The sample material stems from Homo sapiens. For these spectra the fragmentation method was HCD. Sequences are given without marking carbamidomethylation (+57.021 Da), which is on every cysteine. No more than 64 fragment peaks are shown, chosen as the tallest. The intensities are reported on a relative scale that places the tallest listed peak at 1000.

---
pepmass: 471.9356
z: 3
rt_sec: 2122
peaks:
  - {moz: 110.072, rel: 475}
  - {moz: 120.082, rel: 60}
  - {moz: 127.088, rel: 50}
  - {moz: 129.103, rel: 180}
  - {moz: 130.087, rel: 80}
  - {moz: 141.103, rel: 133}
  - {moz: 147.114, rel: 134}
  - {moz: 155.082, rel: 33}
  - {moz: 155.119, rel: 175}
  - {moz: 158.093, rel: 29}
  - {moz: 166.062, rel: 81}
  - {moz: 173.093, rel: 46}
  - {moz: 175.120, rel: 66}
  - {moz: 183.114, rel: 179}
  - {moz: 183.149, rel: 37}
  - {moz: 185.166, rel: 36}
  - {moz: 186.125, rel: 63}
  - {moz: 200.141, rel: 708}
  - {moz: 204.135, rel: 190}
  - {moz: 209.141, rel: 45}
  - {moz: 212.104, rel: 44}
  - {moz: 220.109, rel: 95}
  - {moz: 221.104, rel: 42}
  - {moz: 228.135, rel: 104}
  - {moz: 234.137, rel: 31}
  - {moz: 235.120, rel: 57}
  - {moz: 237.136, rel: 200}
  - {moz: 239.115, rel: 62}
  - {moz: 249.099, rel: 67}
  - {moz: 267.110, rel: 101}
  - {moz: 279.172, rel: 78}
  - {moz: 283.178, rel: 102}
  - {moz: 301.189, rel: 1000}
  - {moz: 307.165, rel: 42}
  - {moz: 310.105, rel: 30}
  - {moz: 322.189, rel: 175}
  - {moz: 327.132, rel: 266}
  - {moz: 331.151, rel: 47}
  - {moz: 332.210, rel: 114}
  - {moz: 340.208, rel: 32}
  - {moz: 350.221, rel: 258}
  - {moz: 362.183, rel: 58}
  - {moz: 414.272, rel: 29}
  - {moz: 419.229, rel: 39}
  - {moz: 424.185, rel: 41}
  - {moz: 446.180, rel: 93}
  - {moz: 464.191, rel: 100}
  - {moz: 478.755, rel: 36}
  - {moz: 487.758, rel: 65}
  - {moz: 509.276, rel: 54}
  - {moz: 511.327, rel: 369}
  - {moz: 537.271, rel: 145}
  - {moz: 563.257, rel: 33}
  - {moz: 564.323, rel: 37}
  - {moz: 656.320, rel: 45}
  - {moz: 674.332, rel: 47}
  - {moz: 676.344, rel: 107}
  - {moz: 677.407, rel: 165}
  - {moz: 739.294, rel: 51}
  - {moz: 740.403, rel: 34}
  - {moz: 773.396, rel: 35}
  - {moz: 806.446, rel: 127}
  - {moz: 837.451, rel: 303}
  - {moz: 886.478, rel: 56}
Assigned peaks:
imm(H) 110.072
int(PG-28) 127.088
y1-18 129.103
y1-17 130.087
y1 147.114
int(PG) 155.082
y2-18 186.125
a2 200.141
y2 204.135
int(VH-28) 209.141
int(PN) 212.104
b2 228.135
int(HP) 235.120
int(VH) 237.136
y3-18 283.178
y3 301.189
int(PND) 327.132
int(IVH) 350.221
y4 414.272
y8(2+) 419.229
int(PNDP) 424.185
int(HPND) 464.191
y9-18(2+) 478.755
y9(2+) 487.758
y5 511.327
int(PNDPL) 537.271
y7 740.403
y8 837.451
Putative IDs:
1. NIIVHPNDPLPGK (99%)
Intensity explained: 66%
Precursor neutral mass: 1412.785 Da
Stretches of unproven order: N1-I2, I3-V4, N7-D8